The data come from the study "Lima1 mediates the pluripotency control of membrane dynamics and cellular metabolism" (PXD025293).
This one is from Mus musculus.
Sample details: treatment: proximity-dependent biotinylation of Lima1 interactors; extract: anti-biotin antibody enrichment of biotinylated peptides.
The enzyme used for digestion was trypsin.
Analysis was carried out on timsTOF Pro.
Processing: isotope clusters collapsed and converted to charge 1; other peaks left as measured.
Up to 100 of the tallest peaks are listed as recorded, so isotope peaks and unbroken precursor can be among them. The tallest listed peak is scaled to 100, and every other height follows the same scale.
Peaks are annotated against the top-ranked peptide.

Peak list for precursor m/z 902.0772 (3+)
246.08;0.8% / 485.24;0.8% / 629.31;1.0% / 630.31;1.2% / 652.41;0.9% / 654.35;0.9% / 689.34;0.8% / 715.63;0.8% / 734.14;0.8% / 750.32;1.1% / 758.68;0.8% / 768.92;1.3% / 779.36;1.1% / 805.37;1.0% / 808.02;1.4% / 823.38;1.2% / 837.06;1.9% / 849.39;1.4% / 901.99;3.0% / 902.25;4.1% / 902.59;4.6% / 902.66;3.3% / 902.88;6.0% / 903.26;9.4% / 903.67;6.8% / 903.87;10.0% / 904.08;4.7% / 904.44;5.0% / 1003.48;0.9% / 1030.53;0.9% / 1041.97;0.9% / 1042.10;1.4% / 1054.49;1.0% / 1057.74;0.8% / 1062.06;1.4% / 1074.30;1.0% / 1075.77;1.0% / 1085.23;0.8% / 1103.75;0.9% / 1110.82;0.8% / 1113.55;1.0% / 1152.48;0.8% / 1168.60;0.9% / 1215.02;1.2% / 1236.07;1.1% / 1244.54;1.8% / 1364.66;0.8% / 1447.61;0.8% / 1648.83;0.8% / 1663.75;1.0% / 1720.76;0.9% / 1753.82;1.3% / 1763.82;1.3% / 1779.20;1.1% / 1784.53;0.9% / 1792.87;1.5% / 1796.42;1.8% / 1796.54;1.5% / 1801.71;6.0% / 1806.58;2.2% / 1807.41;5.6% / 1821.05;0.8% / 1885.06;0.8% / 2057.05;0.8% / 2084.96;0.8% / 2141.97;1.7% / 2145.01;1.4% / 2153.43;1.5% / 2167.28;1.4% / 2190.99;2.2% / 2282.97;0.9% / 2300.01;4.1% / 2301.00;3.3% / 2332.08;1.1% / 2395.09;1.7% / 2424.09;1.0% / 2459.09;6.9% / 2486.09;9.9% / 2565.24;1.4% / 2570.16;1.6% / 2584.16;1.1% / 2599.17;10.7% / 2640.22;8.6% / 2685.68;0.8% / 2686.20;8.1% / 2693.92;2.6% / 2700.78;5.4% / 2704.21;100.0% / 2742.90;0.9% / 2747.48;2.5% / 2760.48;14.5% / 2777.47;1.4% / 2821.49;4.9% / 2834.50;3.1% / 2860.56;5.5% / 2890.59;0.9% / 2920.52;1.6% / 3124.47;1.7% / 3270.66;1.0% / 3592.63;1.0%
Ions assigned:
629.31,b_11²⁺
779.36,b_13²⁺
1041.97,b_18²⁺
1054.49,b_10-NH3
1447.61,y_12
1763.82,b_15-H2O
2282.97,b_20-NH3
2300.01,b_20
2301.00,b_20+i
2486.09,b_21
2599.17,b_22
2704.21,prec
Peptide: QTGRPEM(ox)VVGWYHSHPGFGC(cam)WLS
Reliability: 0.35
Alternatives: other, probability 0.65